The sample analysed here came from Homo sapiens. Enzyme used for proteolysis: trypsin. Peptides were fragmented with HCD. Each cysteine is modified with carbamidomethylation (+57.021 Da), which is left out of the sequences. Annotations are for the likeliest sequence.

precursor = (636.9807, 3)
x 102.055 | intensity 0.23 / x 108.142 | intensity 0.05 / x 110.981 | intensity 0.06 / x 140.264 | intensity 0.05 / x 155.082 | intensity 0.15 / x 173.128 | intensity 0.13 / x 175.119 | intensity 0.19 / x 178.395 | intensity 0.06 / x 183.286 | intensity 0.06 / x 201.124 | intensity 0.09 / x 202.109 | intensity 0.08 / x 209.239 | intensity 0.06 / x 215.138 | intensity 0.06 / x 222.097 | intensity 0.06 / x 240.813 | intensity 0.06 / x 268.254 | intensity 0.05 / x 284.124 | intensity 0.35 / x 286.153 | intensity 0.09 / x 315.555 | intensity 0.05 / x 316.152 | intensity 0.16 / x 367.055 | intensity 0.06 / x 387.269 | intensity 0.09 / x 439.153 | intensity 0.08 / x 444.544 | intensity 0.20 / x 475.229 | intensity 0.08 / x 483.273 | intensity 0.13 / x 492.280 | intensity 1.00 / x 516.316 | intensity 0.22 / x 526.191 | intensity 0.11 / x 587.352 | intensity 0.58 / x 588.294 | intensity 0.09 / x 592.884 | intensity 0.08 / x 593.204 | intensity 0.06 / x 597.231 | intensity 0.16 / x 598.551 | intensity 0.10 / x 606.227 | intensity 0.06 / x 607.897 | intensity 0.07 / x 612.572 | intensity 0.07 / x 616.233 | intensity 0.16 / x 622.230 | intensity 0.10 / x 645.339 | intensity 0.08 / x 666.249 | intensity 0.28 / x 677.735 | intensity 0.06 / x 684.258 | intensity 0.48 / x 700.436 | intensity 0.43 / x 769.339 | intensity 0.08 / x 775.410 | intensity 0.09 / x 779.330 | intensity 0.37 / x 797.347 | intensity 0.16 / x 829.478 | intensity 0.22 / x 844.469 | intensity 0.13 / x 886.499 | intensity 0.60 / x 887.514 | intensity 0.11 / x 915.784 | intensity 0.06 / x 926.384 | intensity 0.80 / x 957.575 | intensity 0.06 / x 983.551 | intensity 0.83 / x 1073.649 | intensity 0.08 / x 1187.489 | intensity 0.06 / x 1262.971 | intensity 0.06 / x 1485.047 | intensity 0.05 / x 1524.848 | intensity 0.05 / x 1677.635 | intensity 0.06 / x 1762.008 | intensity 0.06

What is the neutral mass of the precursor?
A neutral mass of 1907.920 Da follows from (m/z − 1.00728) × 3.

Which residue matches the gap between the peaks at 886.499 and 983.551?
The separation is 97.052, consistent with proline (P) at residue mass 97.053.

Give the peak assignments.
y1	175.119
y3	387.269
y4	516.316
y5	587.352
y6	700.436
y7	829.478
y8	886.499
y9	983.551
y9²⁺	492.280
b4	439.153
b5	526.191
b6	597.231
b7	684.258
b8	797.347
b9	926.384
y9-H2O²⁺	483.273
b7-H2O	666.249
b8-H2O	779.330
PG internal	155.082
SL-CO internal	173.128
SL internal	201.124
EPG internal	284.124
immonium E	102.055

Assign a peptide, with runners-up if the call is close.
(ac)-GSDHSASLEPGELAELVR
Estimated confidence: 99%
Could also be: none

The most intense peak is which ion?
m/z 492.280: y9²⁺, the last 9 residues (PGELAELVR), charge 2+.

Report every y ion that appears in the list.
y1, y3, y4, y5, y6, y7, y8 and y9.

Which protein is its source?
N-acetylneuraminate-9-phosphate synthase (NANS, Q9NR45), residues 247 to 264.

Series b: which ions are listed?
b4, b5, b6, b7, b8 and b9.